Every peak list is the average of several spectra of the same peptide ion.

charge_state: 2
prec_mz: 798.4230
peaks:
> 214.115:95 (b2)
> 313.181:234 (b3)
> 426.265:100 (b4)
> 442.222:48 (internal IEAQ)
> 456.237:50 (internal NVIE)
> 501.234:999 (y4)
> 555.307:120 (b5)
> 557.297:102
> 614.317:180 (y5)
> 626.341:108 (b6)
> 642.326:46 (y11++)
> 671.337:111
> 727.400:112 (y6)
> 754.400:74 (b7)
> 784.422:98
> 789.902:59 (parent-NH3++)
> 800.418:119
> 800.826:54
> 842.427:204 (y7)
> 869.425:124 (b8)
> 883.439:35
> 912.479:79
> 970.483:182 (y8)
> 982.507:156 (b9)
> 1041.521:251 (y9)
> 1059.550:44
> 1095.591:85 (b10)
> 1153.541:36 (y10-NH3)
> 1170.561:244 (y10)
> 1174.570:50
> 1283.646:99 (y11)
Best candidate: VNVIEAQDLIPNDR - 0.99
Modified residues: none | Formula: C68H114N20O24 | Calculated mass: 1594.8315 Da | Cleavages seen: 9 of 13 | Order not fixed by the main ion series: V1-N2, P11-R14

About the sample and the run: Taxonomy: Zea mays. Fragmentation by CID.